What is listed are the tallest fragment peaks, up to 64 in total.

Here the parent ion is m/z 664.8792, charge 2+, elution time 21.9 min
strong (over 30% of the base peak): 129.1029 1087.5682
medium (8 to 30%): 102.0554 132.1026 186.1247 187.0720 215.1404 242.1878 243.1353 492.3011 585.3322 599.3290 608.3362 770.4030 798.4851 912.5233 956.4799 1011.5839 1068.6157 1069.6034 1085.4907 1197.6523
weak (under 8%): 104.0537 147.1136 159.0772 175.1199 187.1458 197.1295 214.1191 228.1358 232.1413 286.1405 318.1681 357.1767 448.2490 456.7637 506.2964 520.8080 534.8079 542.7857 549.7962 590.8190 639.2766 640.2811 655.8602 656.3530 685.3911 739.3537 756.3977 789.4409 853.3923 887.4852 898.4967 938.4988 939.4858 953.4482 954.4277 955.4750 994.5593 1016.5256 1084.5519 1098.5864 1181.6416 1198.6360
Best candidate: IKAEKDINVGEL 99%
PTMs: none; Chemical formula: C58H101N15O20; Calculated monoisotopic mass: 1327.7347 Da; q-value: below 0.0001
Fragment assignments:
| m/z | ion |
|---|---|
| 132.1026 | y1 |
| 318.1681 | y3 |
| 887.4852 | y8 |
| 1016.5256 | y9 |
| 1087.5682 | y10 |
| 608.3362 | y11²⁺ |
| 242.1878 | b2 |
| 685.3911 | b6 |
| 798.4851 | b7 |
| 912.5233 | b8 |
| 456.7637 | b8²⁺ |
| 1011.5839 | b9 |
| 506.2964 | b9²⁺ |
| 1068.6157 | b10 |
| 534.8079 | b10²⁺ |
| 1197.6523 | b11 |
| 599.3290 | b11²⁺ |
| 243.1353 | y2-H2O |
| 1198.6360 | y11-NH3 |
| 448.2490 | b8-NH3²⁺ |
| 994.5593 | b9-NH3 |
| 590.8190 | b11-NH3²⁺ |
| 159.0772 | GE-CO internal |
| 186.1247 | NV-CO internal |
| 187.0720 | GE internal |
| 214.1191 | NV internal |
| 228.1358 | IN internal |
| 286.1405 | VGE internal |
| 102.0554 | immonium E |

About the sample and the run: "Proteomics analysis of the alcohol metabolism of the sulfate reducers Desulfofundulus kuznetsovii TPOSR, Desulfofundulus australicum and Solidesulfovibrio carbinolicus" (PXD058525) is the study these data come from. Conditions of this sample: material: cells; genotype: wild type; treatment: electron donor: methanol; dose: 20 mM; medium: sulfate basal medium with cobalt and vitamin B12; time: mid-exponential phase. Proteins were digested with trypsin. Acquisition: HCD on Orbitrap Exploris 480.